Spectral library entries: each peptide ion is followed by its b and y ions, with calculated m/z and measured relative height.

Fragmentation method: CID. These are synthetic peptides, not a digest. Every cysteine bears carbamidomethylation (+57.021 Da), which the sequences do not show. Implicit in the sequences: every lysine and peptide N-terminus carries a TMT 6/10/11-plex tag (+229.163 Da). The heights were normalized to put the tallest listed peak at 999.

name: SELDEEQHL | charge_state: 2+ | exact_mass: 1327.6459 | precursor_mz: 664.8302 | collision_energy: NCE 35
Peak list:
- 269.16: I = 160 = y2
- 317.20: I = 30 = b1
- 397.22: I = 30 = y3
- 442.21: I = 20 = y7^2+
- 446.24: I = 60 = b2
- 506.73: I = 30 = y8^2+
- 526.26: I = 50 = y4
- 559.33: I = 80 = b3
- 599.28: I = 999 = b8^2+
- 655.30: I = 659 = y5
- 674.36: I = 390 = b4
- 770.33: I = 20 = y6
- 803.40: I = 190 = b5
- 883.42: I = 40 = y7
- 932.44: I = 340 = b6
- 1012.46: I = 10 = y8
- 1060.50: I = 959 = b7

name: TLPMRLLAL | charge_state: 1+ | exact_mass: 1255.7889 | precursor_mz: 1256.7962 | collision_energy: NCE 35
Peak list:
- 444.30: I = 310 = b2
- 541.35: I = 20 = b3
- 585.41: I = 70 = y5
- 672.40: I = 90 = b4
- 716.45: I = 20 = y6
- 813.50: I = 340 = y7
- 828.50: I = 400 = b5
- 926.59: I = 190 = y8
- 941.58: I = 110 = b6
- 1054.66: I = 230 = b7
- 1125.70: I = 999 = b8

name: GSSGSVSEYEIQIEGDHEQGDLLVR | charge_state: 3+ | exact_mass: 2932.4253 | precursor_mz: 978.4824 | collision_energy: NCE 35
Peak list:
- 287.19: I = 30 = b1
- 374.22: I = 20 = b2
- 387.27: I = 90 = y3
- 400.73: I = 30 = y7^2+
- 461.26: I = 40 = b3
- 465.26: I = 10 = y8^2+
- 500.36: I = 899 = y4
- 518.28: I = 40 = b4
- 533.79: I = 340 = y9^2+
- 605.31: I = 150 = b5
- 615.38: I = 90 = y5
- 619.81: I = 260 = y11^2+
- 672.40: I = 250 = y6
- 684.33: I = 90 = y12^2+
- 704.38: I = 320 = b6
- 740.87: I = 220 = y13^2+
- 791.41: I = 190 = b7
- 800.46: I = 370 = y7
- 804.90: I = 50 = y14^2+
- 861.44: I = 290 = y15^2+
- 920.45: I = 679 = b8
- 925.97: I = 120 = y16^2+
- 929.51: I = 410 = y8
- 1002.97: I = 180 = b17^2+
- 1007.50: I = 130 = y17^2+
- 1066.56: I = 330 = y9
- 1067.49: I = 579 = b18^2+
- 1072.02: I = 20 = y18^2+
- 1083.52: I = 230 = b9
- 1115.53: I = 90 = y19^2+
- 1131.52: I = 260 = b19^2+
- 1160.03: I = 60 = b20^2+
- 1165.07: I = 40 = y20^2+
- 1181.59: I = 90 = y10
- 1208.58: I = 130 = y21^2+
- 1212.56: I = 569 = b10
- 1217.55: I = 999 = b21^2+
- 1238.61: I = 539 = y11
- 1274.09: I = 290 = b22^2+
- 1280.61: I = 40 = y23^2+
- 1324.13: I = 30 = y24^2+
- 1325.64: I = 330 = b11
- 1330.63: I = 220 = b23^2+
- 1367.66: I = 509 = y12
- 1380.16: I = 110 = b24^2+
- 1453.70: I = 210 = b12
- 1480.74: I = 290 = y13
- 1566.78: I = 110 = b13
- 1608.80: I = 70 = y14
- 1695.83: I = 130 = b14
- 1721.88: I = 40 = y15
- 1752.85: I = 30 = b15
- 1867.88: I = 120 = b16